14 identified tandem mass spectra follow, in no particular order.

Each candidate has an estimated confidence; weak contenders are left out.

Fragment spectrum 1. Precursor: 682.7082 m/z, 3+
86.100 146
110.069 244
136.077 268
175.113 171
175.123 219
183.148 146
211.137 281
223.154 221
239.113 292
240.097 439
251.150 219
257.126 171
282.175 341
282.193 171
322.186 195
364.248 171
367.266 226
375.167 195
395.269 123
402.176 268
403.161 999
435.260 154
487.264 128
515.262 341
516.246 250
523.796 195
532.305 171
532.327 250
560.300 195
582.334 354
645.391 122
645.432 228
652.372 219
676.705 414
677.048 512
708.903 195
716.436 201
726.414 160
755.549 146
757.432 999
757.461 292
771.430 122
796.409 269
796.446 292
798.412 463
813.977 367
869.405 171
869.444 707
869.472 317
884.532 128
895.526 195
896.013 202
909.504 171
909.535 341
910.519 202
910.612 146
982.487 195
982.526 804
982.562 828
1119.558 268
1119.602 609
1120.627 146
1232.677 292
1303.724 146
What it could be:
#1 QQYLPLALHLASEFFLR | 0.99
Source protein: Sister chromatid cohesion protein PDS5 homolog A (PDS5A, Q29RF7)
Residues: 64-80
Order taken from the database: S12-E13, F14-R17
Explained peaks:
ion	m/z
Imm-H	110.069
Imm-Y	136.077
internal LH-CO	223.154
b2-H2O	239.113
b2-NH3	240.097
internal LH	251.150
b2	257.126
internal ALH	322.186
b3-H2O	402.176
b3-NH3	403.161
b4-H2O	515.262
b4-NH3	516.246
b9-H2O²⁺	523.796
internal PLALH	532.327
y9²⁺	560.300
y4	582.334
y11²⁺	652.372
precursor-H2O³⁺	676.705
precursor-NH3³⁺	677.048
y12²⁺	708.903
y13²⁺	757.432
b7-H2O	796.446
y6	798.412
y14²⁺	813.977
y7	869.444
b8-H2O	909.504
b8-NH3	910.519
y8	982.526
y9	1119.602
y10	1232.677
y11	1303.724

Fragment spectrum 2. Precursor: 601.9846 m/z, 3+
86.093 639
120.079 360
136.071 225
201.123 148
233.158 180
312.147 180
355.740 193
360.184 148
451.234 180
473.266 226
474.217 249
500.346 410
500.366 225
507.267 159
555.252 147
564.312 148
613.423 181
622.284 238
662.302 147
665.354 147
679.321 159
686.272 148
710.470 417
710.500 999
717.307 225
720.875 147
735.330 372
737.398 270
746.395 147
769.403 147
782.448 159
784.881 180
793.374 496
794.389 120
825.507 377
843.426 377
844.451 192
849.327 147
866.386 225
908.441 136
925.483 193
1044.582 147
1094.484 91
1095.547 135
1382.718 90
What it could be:
#1 YTQNDLMIDPLIVLR | 0.90
Source protein: Integrator complex subunit 2 (INTS2, Q9H0H0)
Residues: 848-862
Order taken from the database: Y1-L6, P10-L11, I12-R15
Explained peaks:
ion	m/z
y4	500.346
y6	710.500
b6-H2O	717.307
b6	735.330
y7	825.507
b7	866.386
b9	1094.484

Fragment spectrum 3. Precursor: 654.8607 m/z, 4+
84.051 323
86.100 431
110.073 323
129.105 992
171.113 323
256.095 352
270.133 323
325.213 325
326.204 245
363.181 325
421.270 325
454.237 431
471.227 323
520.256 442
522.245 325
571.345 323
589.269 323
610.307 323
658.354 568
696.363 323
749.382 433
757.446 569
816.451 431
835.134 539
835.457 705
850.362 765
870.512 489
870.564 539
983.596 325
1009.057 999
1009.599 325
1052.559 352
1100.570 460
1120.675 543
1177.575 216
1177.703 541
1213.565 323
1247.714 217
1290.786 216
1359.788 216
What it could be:
#1 IGEATKPDGTVEQIGHILVSWLPR | 0.90
Source protein: Neuroepithelial cell-transforming gene 1 protein (NET1, Q7Z628)
Residues: 236-259
Order taken from the database: E3-K6, P7-Q13, W21-R24
Explained peaks:
ion	m/z
Imm-L/I	86.100
Imm-H	110.073
b2	171.113
b5-H2O	454.237
y4	571.345
y5	658.354
y6	757.446
y23³⁺	835.134
y7	870.512
y8	983.596
y18²⁺	1009.057
y9	1120.675
y10	1177.703
y11	1290.786

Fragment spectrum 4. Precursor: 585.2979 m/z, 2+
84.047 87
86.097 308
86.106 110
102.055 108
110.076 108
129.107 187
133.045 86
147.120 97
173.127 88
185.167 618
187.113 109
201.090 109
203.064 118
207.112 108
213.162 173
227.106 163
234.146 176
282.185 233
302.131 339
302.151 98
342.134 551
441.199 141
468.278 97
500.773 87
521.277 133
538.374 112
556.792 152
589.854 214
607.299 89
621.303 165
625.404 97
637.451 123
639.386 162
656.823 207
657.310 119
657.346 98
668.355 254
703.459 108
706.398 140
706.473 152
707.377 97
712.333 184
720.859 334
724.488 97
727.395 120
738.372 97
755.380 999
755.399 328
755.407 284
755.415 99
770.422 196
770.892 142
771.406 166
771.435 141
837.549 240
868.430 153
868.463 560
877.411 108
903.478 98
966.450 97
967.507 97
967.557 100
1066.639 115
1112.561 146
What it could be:
#1 SDVISFTC[+57.0215]LK | 0.99
Source protein: Activity-dependent neuroprotector homeobox protein 2 (ADNP2, Q6IQ32)
Residues: 150-159
Order taken from the database: S1-D2, T7-K10
Explained peaks:
ion	m/z
Imm-L/I	86.097
Imm-C(cam)	133.045
b2	203.064
b3	302.131
y4	521.277
y5	668.355
y6	755.380
y7	868.463

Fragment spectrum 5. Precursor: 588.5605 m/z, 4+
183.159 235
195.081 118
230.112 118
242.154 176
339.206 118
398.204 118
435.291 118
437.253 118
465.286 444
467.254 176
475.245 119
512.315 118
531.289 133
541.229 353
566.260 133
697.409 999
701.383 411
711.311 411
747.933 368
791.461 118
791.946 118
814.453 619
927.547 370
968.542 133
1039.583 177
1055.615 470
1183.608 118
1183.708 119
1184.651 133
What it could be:
#1 TQPAENESTPIQQLLEHFLR | 0.90
Source protein: Bromodomain-containing protein 9 (BRD9, Q9H8M2)
Residues: 131-150
Order taken from the database: T1-Q2, P3-A4, E5-E7, P10-Q12, E16-R20
Explained peaks:
ion	m/z
b2	230.112
internal IQ	242.154
internal PIQ	339.206
b4	398.204
internal PAENE	541.229
y11²⁺	697.409
y5	701.383
y12²⁺	747.933
y13²⁺	791.461
y6	814.453
y7	927.547
y8	1055.615

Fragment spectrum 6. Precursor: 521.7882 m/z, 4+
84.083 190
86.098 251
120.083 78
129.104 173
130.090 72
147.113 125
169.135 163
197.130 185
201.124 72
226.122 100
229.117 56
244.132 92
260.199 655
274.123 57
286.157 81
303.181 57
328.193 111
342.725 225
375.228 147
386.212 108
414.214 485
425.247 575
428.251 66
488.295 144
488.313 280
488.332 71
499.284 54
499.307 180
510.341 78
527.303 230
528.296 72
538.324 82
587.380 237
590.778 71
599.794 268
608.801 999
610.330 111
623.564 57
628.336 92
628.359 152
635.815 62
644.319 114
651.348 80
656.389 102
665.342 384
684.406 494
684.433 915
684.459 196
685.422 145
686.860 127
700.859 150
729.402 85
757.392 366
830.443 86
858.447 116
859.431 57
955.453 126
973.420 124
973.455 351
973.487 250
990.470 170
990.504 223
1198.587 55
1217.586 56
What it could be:
#1 REQLTETDKDIAPVLDLK | 0.99
Source protein: LINE-1 type transposase domain-containing protein 1 (L1TD1, Q5T7N2)
Residues: 27-44
Order taken from the database: R1-E2, K9-D10
Explained peaks:
ion	m/z
Imm-K-NH3	84.083
Imm-L/I	86.098
y1-H2O	129.104
y1	147.113
internal PV-CO	169.135
internal PV	197.130
internal DK	244.132
y2	260.199
b2	286.157
y6²⁺	342.725
y3	375.228
a3	386.212
b3	414.214
internal KDIA	428.251
y4	488.313
a4	499.307
b4	527.303
y5	587.380
b10-H2O²⁺	599.794
b10²⁺	608.801
b5-H2O	610.330
b5	628.336
b11²⁺	665.342
y6	684.433
b12²⁺	700.859
b6	757.392
a7	830.443
b7	858.447
b8-H2O	955.453
b8	973.455
b10-H2O	1198.587

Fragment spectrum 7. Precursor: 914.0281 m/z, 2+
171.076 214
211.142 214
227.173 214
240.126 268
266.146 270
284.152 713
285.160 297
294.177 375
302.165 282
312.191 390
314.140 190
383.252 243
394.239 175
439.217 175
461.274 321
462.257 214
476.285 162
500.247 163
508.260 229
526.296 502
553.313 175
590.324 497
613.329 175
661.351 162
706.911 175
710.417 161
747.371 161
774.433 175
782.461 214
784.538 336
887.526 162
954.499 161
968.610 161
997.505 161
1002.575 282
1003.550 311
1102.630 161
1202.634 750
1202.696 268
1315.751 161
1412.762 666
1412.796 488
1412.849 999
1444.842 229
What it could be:
#1 LSTLPITVDILAETGVGK | 0.90
Source protein: Elongin-A (ELOA, Q14241)
Residues: 33-50
Order taken from the database: L1-T3, I6-D9, T14-K18
Explained peaks:
ion	m/z
b3	302.165
y5	461.274
y6	590.324
y7	661.351
y14²⁺	706.911
y8	774.433
y9	887.526
y13	1315.751
y14	1412.796

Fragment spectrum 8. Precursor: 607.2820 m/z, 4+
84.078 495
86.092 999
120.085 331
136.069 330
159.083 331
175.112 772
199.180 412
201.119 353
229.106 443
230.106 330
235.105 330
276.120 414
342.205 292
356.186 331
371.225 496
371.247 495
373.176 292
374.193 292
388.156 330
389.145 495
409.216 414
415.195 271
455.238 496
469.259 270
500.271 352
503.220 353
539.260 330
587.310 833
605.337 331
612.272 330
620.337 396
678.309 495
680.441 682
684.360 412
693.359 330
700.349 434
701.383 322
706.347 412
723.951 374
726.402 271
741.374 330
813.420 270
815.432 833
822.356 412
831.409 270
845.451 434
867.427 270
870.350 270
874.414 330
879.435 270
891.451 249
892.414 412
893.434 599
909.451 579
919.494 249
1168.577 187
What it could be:
#1 KASAFNSWFENAEEDLTDPVR | 0.90
Source protein: Spectrin alpha chain, non-erythrocytic 1 (SPTAN1, Q13813)
Residues: 2099-2119
Order taken from the database: K1-S7, F9-E14, D15-L16, T17-D18, P19-R21
Explained peaks:
ion	m/z
y3	371.247
y5	587.310
b7	706.347
y7	815.432
b8-H2O	874.414
b8	892.414

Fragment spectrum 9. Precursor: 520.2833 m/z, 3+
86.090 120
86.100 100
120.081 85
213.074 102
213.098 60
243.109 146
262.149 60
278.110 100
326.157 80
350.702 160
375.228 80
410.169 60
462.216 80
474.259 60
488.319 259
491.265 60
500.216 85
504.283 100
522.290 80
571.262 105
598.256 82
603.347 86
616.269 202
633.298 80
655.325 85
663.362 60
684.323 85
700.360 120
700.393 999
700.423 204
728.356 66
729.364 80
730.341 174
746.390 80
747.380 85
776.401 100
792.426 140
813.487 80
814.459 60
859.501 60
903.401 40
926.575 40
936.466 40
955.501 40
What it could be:
#1 GNAIYNLLPDIISR | 0.99
Source protein: Condensin complex subunit 1 (NCAPD2, Q15021)
Residues: 1160-1173
Order taken from the database: G1-A3, I4-N6, S13-R14
Explained peaks:
ion	m/z
b3	243.109
y2	262.149
y6²⁺	350.702
y4	488.319
internal IYNL	504.283
y5	603.347
b6-NH3	616.269
b6	633.298
y6	700.393
b7-NH3	729.364
b7	746.390
y7	813.487
y8	926.575

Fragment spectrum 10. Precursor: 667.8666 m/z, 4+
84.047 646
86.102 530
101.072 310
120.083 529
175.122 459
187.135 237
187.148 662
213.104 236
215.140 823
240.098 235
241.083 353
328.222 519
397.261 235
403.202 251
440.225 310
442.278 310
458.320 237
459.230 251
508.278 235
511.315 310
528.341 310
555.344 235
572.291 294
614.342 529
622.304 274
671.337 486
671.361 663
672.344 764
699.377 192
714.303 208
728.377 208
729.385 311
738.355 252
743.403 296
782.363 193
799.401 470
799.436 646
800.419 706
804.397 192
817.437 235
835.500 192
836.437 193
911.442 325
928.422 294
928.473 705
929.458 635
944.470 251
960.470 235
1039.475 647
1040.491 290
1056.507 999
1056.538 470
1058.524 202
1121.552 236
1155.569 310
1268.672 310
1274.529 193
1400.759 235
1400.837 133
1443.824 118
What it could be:
#1 TLILSLQQLFNELVQEQGPNLDR | 0.90
Source protein: Cohesin subunit SA-1 (STAG1, Q8WVM7)
Residues: 922-944
Order taken from the database: T1-L2, L4-S5, L6-E12, Q15-E16, G18-D22
Explained peaks:
ion	m/z
Imm-F	120.083
y1	175.122
b2	215.140
b3	328.222
b5	528.341
y6	671.337
y7	799.401
y9-NH3	1039.475
y9	1056.507
y10	1155.569
y11	1268.672
b12	1400.759

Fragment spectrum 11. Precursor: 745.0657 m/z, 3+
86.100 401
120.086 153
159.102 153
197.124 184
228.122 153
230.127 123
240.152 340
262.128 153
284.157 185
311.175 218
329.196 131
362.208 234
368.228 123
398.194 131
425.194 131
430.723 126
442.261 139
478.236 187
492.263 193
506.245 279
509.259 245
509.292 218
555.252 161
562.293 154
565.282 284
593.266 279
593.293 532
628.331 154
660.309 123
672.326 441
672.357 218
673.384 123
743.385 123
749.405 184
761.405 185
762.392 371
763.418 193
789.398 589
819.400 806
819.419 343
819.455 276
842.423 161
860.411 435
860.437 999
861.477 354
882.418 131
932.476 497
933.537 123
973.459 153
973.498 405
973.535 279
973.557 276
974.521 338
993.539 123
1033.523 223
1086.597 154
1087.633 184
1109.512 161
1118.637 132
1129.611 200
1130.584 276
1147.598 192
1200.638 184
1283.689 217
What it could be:
#1 [-17.0265]-QLGSHSPVALLNTLFYFNTK | 0.99
Source protein: Zinc finger MYM-type protein 2 (ZMYM2, Q9UBW7)
Residues: 1206-1225
Order taken from the database: Q1-H5, P7-V8, Y16-F17, N18-K20
Explained peaks:
ion	m/z
y3	362.208
b9²⁺	430.723
b5	506.245
y9-H2O²⁺	565.282
b6	593.266
y5	672.326
y13-H2O²⁺	763.418
b8	789.398
y6	819.400
b9-H2O	842.423
b9	860.437
y7	932.476
b10	973.498
y8	1033.523
b11	1086.597
y9	1147.598
b12	1200.638
b13-H2O	1283.689

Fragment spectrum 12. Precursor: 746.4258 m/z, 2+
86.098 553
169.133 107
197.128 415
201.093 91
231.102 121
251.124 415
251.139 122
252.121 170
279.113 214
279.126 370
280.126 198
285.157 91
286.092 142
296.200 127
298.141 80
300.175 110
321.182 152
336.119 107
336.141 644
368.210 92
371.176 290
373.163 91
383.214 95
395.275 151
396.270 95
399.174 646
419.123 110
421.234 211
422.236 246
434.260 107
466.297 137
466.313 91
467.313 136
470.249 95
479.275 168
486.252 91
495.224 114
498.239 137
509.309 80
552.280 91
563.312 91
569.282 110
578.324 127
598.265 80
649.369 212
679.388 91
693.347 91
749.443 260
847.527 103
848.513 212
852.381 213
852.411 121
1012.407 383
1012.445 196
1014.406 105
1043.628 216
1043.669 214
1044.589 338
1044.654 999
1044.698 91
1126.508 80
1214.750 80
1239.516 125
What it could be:
#1 MFGIPVVVAVNAFK | 0.90
Source protein: C-1-tetrahydrofolate synthase, cytoplasmic (MTHFD1, P11586)
Residues: 747-760
Order taken from the database: M1-F2, P5-V8, V10-K14
Explained peaks:
ion	m/z
Imm-L/I	86.098
a2	251.124
b2	279.113
b3	336.141
y5	578.324
y6	649.369
y10	1043.628

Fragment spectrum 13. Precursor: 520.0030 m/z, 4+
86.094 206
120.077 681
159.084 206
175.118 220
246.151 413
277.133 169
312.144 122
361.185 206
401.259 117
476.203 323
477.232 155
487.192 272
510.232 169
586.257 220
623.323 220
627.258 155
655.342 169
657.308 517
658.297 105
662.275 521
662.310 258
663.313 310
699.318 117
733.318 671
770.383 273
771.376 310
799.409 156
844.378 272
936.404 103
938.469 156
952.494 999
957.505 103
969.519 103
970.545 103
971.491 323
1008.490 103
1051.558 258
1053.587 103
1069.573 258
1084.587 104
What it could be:
#1 FSDHVALLSVFQAWDDAR | 0.99
Source protein: ATP-dependent RNA helicase A (DHX9, Q08211)
Residues: 912-929
Order taken from the database: F1-H4, L8-V10, F11-Q12, A13-W14
Explained peaks:
ion	m/z
Imm-L/I	86.094
y1	175.118
y2	246.151
y3	361.185
y4	476.203
b4	487.192
b5	586.257
b6	657.308
y6	733.318
b7	770.383
b9-H2O	952.494
b10-H2O	1051.558
b10	1069.573

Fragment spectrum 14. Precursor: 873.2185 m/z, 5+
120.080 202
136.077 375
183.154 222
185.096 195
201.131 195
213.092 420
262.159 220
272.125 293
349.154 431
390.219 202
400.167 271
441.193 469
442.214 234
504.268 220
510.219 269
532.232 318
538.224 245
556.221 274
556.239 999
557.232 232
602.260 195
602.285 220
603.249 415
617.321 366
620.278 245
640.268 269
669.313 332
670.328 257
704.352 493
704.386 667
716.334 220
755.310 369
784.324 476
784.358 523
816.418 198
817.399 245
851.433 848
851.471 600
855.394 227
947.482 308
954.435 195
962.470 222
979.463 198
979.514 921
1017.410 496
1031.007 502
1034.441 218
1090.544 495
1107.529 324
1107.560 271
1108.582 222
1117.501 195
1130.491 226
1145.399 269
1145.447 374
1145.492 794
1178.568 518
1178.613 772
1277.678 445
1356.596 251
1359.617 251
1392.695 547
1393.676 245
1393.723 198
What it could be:
#1 EAAYNAITLPEEFHDFDQPLPDLDDIDVAQQFSLNQSR | 0.90
Source protein: Double-strand-break repair protein rad21 homolog (RAD21, O60216)
Residues: 102-139
Order taken from the database: E1-A3, Y4-A6, I7-L9, P10-L20, P21-I26, S33-N35, Q36-R38
Explained peaks:
ion	m/z
Imm-F	120.080
Imm-Y	136.077
b3	272.125
internal AYN	349.154
y3	390.219
internal FHD	400.167
b6-H2O	602.260
b6-NH3	603.249
b6	620.278
internal PDLDDI	669.313
y6	704.386
b7-NH3	716.334
internal PEEFHD	755.310
y7	851.433
b9	947.482
y8-NH3	962.470
y8	979.514
y18²⁺	1031.007
y9-NH3	1090.544
y9	1107.560
y10	1178.613
y11	1277.678
y12	1392.695

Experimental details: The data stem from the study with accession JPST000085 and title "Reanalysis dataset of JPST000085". The biological source of the sample is Homo sapiens. Deep single-shot proteome profiling of a human induced pluripotent stem cell line using a two-meter monolithic silica C18 capillary column without prefractionation. There are no experimental groups; runs appear to be repeated analyses of three samples. Digested with trypsin. Which instrument? TripleTOF 5600.